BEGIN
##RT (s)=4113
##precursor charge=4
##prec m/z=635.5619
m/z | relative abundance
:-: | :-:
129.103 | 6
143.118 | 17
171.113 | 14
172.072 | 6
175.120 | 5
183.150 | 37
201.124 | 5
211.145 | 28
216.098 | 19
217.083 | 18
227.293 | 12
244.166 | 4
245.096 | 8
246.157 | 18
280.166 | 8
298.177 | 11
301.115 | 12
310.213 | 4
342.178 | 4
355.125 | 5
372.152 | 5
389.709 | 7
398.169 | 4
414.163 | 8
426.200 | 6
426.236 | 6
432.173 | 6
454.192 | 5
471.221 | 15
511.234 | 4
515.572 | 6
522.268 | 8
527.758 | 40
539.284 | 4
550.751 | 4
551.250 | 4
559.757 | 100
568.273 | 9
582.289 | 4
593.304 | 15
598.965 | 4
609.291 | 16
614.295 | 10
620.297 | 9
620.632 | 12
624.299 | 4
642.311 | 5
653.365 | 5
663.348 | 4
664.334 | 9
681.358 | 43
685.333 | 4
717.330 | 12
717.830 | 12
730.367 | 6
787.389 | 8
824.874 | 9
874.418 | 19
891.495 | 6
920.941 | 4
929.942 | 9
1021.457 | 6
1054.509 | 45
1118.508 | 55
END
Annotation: {"175.120": "y1", "246.157": "y2", "522.268": "y4", "593.304": "y5", "730.367": "y6", "787.389": "y7", "874.418": "y8", "1021.457": "y9", "511.234": "y9(2+)", "1118.508": "y10", "559.757": "y10(2+)", "609.291": "y11(2+)", "717.330": "y13(2+)", "824.874": "y15(2+)", "929.942": "y17(2+)", "620.297": "y17(3+)", "171.113": "b2", "342.178": "b4", "471.221": "b5", "568.273": "b6", "681.358": "b7", "891.495": "b9", "1054.509": "y10-64", "527.758": "y10-64(2+)", "550.751": "y10-18(2+)", "685.333": "y13-64(2+)", "920.941": "y17-18(2+)", "454.192": "b5-17", "551.250": "b6-17", "663.348": "b7-18", "664.334": "b7-17", "143.118": "a2", "653.365": "a7", "172.072": "int. NG", "183.150": "int. PL-28", "201.124": "int. LS", "211.145": "int. PL", "216.098": "int. SQ", "217.083": "int. SE", "245.096": "int. PM(+15.99)", "280.166": "int. PLS-18", "298.177": "int. PLS", "301.115": "int. NGE", "372.152": "int. ANGE", "398.169": "int. NGEP", "426.236": "int. PLSQ", "432.173": "int. SQSE", "642.311": "int. PLSQSE", "620.632": "y17(3+) 13C", "717.830": "y13(2+) 13C"}
Interpretation: VANGEPLPLSQSEVPM(+15.99)SGHAFEAR
How sure: 99%
Alternative assignments: none
Modified residues: oxidation on M16 | Elemental formula: C109H171N31O37S | Precursor error: +0.5 ppm | Cleavages seen: 17 of 23 | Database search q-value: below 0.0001 | Neutral mass: 2538.218 Da | Order not shown by the fragments: V1-A2, N3-G4, P8-L9, S10-Q11, S12-E13, F21-E22

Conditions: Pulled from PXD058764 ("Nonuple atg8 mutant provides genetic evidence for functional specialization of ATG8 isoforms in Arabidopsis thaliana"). Derived from Arabidopsis thaliana. Experimental condition: strain: Col-0; material: seedlings, 7-day-old; extract: streptavidin pull-down of biotinylated proteins, on-bead trypsin digest. Digestion enzyme: trypsin. Instrument used: Orbitrap Exploris 480. Fragmentation used: HCD.